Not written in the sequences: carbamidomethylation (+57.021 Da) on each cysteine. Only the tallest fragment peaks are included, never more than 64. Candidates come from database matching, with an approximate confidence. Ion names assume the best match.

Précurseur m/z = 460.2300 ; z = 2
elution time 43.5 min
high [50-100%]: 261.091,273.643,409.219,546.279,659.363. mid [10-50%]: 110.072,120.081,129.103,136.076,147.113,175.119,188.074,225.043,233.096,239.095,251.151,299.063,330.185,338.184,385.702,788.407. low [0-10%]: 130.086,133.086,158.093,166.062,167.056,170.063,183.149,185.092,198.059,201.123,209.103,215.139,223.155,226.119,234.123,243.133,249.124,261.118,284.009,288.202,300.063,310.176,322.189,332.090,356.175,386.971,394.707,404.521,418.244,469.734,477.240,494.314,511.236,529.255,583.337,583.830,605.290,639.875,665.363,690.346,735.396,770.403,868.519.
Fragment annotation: 175.119 y1, 338.184 y2, 409.219 y3, 546.279 y4, 273.643 y4^2, 659.363 y5, 330.185 y5^2, 788.407 y6, 394.707 y6^2, 261.091 b2, 511.236 b4, 158.093 y1-17, 529.255 y4-17, 770.403 y6-18, 385.702 y6-18^2, 233.096 a2, 209.103 int(HA), 215.139 int(EI-28), 223.155 int(IH-28), 243.133 int(EI), 251.151 int(IH), 322.189 int(IHA), 110.072 immonium H, 136.076 immonium Y
Proposed peptides:
1. MEIHAYR, probable, 90%
PTMs: none
Elemental formula: C40H62N12O11S
Mass error: +7.9 ppm
Intensity explained: 70%
Source protein: Prelamin-A/C (LMNA, P02545)
Protein positions: 371-377
Organism: Homo sapiens
Neutral mass: 918.445 Da
Residues whose order the peaks leave open: none

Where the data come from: Sample organism: Homo sapiens. MS2 fragmentation method: HCD.